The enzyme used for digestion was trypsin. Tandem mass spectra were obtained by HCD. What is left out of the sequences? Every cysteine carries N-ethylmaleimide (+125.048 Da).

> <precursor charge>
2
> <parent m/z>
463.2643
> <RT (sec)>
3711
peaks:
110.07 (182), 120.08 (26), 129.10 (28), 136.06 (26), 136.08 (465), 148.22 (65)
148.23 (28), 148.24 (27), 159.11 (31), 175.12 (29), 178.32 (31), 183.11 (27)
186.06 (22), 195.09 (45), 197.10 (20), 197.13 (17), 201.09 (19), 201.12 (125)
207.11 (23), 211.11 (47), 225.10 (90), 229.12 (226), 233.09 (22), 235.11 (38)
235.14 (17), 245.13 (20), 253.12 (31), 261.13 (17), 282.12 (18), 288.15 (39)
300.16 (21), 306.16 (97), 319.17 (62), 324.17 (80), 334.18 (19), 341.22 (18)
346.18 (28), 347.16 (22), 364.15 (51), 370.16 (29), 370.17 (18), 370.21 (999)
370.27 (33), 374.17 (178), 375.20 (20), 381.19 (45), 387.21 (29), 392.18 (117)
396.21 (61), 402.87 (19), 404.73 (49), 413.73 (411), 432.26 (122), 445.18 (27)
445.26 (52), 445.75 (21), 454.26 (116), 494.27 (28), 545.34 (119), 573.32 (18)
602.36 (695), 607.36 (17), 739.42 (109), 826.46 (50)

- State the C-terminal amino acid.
  Arginine (R)

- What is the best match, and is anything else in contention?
  VSHGLLSGR
Certainty: almost certain, 99%

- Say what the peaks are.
  175.12 [y(1)] | 319.17 [y(3)] | 432.26 [y(4)] | 545.34 [y(5)] | 602.36 [y(6)] | 739.42 [y(7)] | 370.21 [y(7)++] | 826.46 [y(8)] | 413.73 [y(8)++] | 324.17 [b(3)] | 381.19 [b(4)] | 494.27 [b(5)] | 607.36 [b(6)] | 404.73 [y(8)-H2O++] | 306.16 [b(3)-H2O] | 159.11 [a(2)] | 454.26 [p-H2O++] | 183.11 [internal-LS-H2O] | 195.09 [internal-HG] | 197.10 [internal-SH-CO] | 201.12 [internal-LS] | 225.10 [internal-SH] | 110.07 [imm H]

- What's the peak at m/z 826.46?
  m/z 826.46 is y(8): the last 8 residues (SHGLLSGR), charge 1+.

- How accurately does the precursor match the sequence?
  We calculate m/z 463.2643, so the error is -0.1 ppm.

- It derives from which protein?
  ribose-phosphate diphosphokinase (RHTO0S_04e01794g, A0A061AWN5, Rhodotorula toruloides), residues 308 to 316; the same sequence is also encoded elsewhere (other genes: 2).